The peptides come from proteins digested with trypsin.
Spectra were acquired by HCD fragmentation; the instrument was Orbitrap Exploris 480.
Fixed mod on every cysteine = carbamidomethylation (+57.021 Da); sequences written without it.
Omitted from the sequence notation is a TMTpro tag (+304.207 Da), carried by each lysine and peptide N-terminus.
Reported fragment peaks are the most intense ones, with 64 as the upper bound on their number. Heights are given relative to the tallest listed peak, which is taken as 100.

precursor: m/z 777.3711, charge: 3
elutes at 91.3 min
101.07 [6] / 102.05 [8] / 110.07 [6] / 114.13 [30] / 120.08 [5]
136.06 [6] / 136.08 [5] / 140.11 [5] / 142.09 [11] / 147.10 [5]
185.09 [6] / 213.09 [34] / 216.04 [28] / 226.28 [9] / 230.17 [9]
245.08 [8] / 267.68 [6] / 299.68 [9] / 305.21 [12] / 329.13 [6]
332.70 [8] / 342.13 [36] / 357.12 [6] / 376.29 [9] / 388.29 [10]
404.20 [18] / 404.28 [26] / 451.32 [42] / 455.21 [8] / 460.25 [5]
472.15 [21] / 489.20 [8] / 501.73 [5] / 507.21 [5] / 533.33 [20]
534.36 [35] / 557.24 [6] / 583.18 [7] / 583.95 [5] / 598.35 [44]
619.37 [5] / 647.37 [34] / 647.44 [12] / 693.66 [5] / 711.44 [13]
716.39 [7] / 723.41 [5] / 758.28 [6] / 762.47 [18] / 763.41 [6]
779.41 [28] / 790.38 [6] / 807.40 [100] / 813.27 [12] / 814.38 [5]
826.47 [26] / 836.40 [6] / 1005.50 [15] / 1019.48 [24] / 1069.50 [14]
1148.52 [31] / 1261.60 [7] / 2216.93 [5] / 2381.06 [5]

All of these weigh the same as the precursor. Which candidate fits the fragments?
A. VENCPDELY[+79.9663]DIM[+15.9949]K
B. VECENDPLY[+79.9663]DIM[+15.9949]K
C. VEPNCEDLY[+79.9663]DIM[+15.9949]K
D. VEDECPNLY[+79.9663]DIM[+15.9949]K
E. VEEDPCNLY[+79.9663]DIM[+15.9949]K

Best fit: A
Matching b and y ions: 13 for A, 10 for B, 10 for C, 10 for D and 10 for E.

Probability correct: 0.99
What each peak is:
- 102.05: Imm-E
- 136.08: Imm-Y
- 185.09: int. PD-CO
- 213.09: int. PD
- 216.04: Imm-Y(ph)
- 245.08: int. DE
- 267.68: y2-CH4SO++
- 299.68: y2++
- 305.21: whole tag
- 329.13: int. LY[+79.9663]-CO
- 342.13: int. PDE
- 357.12: int. LY[+79.9663]
- 376.29: a1
- 404.28: b1
- 451.32: y1
- 455.21: int. PDEL
- 472.15: int. LY[+79.9663]D
- 533.33: b2
- 534.36: y2-CH4SO
- 598.35: y2
- 619.37: a3
- 647.37: b3
- 647.44: y3-CH4SO
- 711.44: y3
- 762.47: y4-CH4SO
- 779.41: a4
- 790.38: b4-NH3
- 807.40: b4
- 813.27: int. PDELY[+79.9663]D
- 826.47: y4
- 1005.50: y5-CH4SO
- 1019.48: b6
- 1069.50: y5
- 1148.52: b7
- 1261.60: b8